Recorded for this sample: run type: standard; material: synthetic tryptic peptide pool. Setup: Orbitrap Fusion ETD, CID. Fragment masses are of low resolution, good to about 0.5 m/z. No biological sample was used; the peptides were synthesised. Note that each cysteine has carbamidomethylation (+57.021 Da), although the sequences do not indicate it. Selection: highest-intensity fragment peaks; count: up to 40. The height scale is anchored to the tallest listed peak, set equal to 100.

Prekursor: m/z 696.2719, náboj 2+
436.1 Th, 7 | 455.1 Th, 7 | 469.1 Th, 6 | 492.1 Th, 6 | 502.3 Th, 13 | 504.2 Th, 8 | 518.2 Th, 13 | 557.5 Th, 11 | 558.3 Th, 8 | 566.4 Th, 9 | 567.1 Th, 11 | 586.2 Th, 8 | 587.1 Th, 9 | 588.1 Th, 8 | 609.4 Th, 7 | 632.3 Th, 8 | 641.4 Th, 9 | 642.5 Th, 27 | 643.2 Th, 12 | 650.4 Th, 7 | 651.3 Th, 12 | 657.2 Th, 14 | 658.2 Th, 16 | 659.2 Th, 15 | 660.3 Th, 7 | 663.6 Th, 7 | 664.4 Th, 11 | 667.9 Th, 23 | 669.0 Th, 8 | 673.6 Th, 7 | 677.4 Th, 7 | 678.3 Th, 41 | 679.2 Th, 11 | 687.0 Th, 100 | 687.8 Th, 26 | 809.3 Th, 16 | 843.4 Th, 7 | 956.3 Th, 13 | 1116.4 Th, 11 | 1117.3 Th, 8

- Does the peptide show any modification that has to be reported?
  No reportable modification.

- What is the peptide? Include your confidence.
  DCCFGTFNDQK
Conf.: 99%
Could also be: nothing close

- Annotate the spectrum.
    504.2 y4
  651.3 y5
  809.3 y7
  956.3 y8
  1116.4 y9
  436.1 b3
  687.0 parent-H2O++

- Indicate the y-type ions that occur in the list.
  y4, y5, y7, y8 and y9.